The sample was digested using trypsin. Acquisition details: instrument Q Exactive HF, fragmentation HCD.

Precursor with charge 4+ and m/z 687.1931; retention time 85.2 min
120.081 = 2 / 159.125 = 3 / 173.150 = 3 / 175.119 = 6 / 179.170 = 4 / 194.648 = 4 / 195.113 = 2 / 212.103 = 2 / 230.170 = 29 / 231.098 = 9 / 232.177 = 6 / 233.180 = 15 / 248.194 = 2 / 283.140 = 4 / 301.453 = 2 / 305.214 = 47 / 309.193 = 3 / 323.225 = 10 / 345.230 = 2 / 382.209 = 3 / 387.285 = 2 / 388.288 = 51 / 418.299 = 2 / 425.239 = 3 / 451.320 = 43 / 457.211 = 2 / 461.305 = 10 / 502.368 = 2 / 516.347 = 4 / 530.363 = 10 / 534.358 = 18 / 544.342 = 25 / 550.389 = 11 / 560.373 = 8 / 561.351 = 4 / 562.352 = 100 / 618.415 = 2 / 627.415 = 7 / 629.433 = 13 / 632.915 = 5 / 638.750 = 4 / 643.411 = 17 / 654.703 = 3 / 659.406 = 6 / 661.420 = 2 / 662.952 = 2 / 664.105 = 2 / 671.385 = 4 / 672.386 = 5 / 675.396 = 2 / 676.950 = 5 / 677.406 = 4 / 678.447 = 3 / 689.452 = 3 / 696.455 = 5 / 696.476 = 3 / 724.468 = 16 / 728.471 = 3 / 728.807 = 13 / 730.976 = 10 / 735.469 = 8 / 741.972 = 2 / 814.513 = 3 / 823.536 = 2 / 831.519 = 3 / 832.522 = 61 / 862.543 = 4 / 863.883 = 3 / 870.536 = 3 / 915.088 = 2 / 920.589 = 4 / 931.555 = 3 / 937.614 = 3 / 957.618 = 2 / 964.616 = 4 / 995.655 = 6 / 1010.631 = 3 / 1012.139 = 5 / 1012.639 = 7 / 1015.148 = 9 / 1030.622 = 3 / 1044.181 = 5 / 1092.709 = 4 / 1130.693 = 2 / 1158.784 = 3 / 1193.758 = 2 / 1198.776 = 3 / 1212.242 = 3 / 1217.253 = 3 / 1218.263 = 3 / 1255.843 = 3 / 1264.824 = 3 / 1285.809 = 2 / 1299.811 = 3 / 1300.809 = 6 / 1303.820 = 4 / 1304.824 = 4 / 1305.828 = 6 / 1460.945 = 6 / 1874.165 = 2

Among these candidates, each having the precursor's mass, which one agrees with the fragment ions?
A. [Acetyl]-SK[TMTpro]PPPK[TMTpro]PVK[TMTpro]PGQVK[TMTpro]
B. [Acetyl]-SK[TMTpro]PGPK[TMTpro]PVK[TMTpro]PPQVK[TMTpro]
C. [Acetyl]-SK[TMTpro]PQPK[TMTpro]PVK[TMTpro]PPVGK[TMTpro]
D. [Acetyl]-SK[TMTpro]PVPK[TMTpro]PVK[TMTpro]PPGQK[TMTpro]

Chosen: A ([Acetyl]-SK[TMTpro]PPPK[TMTpro]PVK[TMTpro]PGQVK[TMTpro]).

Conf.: confident
Interpreted peaks: [(195.113, "int(PP)"), (283.140, "int(PGQ)"), (305.214, "cleaved tag"), (382.209, "int(PGQV)"), (451.320, "y(1)"), (502.368, "int(K[TMTpro]P-CO)"), (530.363, "int(K[TMTpro]P)"), (534.358, "a(2)"), (544.342, "b(2)-H2O"), (550.389, "y(2)"), (562.352, "b(2)"), (627.415, "int(K[TMTpro]PP)"), (629.433, "int(K[TMTpro]PV)"), (632.915, "y(6)++"), (638.750, "b(9)+++"), (643.411, "b(6)++"), (659.406, "b(3)"), (661.420, "y(3)-NH3"), (664.105, "y(10)+++"), (678.447, "y(3)"), (696.455, "y(11)+++"), (724.468, "int(K[TMTpro]PPP)"), (728.807, "y(12)+++"), (730.976, "y(8)++"), (735.469, "y(4)"), (823.536, "int(PPK[TMTpro]PV)"), (832.522, "y(5)"), (920.589, "int(PPPK[TMTpro]PV)"), (957.618, "b(9)++"), (995.655, "y(10)++"), (1044.181, "y(11)++"), (1092.709, "y(12)++"), (1158.784, "int(PK[TMTpro]PVK[TMTpro])"), (1255.843, "int(PPK[TMTpro]PVK[TMTpro])"), (1264.824, "y(6)"), (1285.809, "b(6)"), (1460.945, "y(8)")]